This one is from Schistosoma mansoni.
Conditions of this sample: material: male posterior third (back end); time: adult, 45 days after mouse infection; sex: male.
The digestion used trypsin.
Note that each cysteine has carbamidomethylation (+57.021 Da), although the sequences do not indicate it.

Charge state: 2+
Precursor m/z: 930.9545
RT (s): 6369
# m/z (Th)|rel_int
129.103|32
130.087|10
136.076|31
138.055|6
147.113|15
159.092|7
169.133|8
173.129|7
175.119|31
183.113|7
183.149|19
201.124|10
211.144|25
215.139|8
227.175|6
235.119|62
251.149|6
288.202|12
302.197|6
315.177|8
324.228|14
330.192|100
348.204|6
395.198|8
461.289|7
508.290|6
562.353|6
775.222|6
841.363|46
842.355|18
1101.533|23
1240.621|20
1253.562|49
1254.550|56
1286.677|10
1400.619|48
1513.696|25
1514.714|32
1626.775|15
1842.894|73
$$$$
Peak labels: 175.119 is y1; 841.363 is y7; 1253.562 is y11; 1400.619 is y12; 1513.696 is y13; 1626.775 is y14; 235.119 is b2; 348.204 is b3; 461.289 is b4; 330.192 is b3-H2O; 173.129 is int. TV-CO; 183.113 is int. TV-H2O; 183.149 is int. PL-CO; 201.124 is int. TV; 211.144 is int. PL; 227.175 is int. LL; 324.228 is int. PLL; 136.076 is imm(Y)
First choice: HPLLFPTVDASYCANR [0.90]
Elemental formula: C83H125N23O24S
Theoretical neutral mass: 1859.8989 Da
Error: -2.4 ppm
Bond coverage: 6 of 15
Source protein: Short-chain dehydrogenase/reductase 3 (A0A3Q0KBA7)
Position in protein: 263-278
Taxon: Schistosoma mansoni
Order not shown by the fragments: H1-P2, P6-D9, A10-N15